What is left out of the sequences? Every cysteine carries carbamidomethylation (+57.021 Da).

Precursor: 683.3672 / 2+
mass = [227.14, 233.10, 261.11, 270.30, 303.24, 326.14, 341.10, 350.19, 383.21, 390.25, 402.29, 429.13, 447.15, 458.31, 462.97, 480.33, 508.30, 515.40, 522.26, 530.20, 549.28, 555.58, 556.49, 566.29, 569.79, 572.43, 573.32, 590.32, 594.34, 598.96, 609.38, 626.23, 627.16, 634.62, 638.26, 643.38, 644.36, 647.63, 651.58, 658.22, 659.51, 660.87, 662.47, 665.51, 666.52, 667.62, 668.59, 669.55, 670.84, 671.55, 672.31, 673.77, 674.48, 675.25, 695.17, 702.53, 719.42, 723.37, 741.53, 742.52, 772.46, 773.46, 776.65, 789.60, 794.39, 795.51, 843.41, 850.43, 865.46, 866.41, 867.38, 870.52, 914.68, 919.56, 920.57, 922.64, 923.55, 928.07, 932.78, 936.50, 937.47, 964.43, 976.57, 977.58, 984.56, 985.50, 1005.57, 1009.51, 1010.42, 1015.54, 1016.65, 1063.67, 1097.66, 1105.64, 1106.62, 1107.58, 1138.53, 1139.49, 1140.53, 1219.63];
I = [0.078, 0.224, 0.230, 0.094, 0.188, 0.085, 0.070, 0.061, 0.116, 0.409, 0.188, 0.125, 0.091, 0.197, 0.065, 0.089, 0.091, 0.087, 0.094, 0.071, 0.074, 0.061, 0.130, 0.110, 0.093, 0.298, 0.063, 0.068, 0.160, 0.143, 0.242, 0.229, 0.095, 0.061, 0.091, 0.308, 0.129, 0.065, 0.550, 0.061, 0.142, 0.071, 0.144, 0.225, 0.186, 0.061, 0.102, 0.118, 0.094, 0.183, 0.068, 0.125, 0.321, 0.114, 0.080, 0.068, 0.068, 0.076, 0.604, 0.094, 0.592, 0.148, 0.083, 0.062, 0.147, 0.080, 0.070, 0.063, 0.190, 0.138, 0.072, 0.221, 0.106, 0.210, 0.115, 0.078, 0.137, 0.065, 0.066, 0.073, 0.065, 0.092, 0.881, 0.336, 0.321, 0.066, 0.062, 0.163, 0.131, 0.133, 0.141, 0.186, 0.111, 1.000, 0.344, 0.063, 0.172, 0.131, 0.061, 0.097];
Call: M[Oxidation]IEGFEAGLVGVK - near certain
Chemical formula: C61H100N14O19S
Theoretical neutral mass: 1364.7010 Da
Mass error: +13.8 ppm
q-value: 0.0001
Observed mass: 1364.720 Da
Explained peaks: 303.24 [y_3], 402.29 [y_4], 515.40 [y_5], 572.43 [y_6], 643.38 [y_7], 772.46 [y_8], 919.56 [y_9], 976.57 [y_10], 1105.64 [y_11], 261.11 [b_2], 390.25 [b_3], 447.15 [b_4], 594.34 [b_5], 723.37 [b_6], 794.39 [b_7], 964.43 [b_9], 1063.67 [b_10], 1219.63 [b_12], 429.13 [b_4-18], 233.10 [a_2], 566.29 [a_5], 936.50 [a_9], 674.48 [p-18^2], 573.32 [y_6 13C], 644.36 [y_7 13C], 773.46 [y_8 13C], 795.51 [b_7 13C], 920.57 [y_9 13C], 977.58 [y_10 13C], 1106.62 [y_11 13C]

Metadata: The sample: organism: Azotobacter chroococcum; strain: NCIMB 8003; material: cells. Proteins were proteolysed with trypsin. Acquisition details: instrument Orbitrap Fusion, fragmentation CID. MS2 resolution: low (0.5 m/z tolerance).